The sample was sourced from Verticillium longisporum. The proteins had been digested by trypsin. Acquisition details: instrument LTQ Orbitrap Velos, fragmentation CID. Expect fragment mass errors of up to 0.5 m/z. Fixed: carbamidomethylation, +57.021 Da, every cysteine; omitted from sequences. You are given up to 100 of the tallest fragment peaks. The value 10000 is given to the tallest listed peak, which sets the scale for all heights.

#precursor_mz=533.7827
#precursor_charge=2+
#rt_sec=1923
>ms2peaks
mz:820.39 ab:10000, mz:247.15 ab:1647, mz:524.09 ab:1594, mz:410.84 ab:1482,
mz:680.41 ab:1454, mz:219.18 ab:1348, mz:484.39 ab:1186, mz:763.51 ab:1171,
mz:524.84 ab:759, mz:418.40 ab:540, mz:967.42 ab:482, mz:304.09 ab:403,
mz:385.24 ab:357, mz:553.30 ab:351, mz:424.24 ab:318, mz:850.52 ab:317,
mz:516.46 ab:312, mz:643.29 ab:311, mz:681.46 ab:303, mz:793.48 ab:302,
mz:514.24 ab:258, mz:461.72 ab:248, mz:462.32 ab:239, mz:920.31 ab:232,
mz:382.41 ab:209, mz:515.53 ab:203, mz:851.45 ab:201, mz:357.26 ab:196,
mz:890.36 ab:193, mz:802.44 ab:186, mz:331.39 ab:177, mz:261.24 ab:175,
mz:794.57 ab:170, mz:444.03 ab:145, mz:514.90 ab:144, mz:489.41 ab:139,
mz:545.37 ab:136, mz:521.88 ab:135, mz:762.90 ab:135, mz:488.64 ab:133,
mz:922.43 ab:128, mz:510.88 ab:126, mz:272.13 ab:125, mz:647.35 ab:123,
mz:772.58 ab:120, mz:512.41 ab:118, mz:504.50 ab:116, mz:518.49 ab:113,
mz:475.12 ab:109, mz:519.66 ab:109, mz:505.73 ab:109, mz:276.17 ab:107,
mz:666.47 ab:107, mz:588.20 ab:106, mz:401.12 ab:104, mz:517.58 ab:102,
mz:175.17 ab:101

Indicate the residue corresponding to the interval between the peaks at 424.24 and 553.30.
The spacing comes out at 129.06. That corresponds to glutamate (E), residue mass 129.04.

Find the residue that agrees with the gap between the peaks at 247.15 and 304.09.
Between the peaks lies a gap of 56.94, matching glycine (G), for which the residue mass is 57.02.

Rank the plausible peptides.
VFGPIEYNK
Probability: 0.99
Also possible: none found

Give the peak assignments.
219.18 a2, 247.15 b2, 304.09 b3, 382.41 y6++, 410.84 y7++, 424.24 y3, 484.39 y8++, 514.24 b5, 553.30 y4, 643.29 b6, 763.51 y6, 820.39 y7, 920.31 b8, 967.42 y8

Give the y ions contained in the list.
y3, y4, y6, y7 and y8.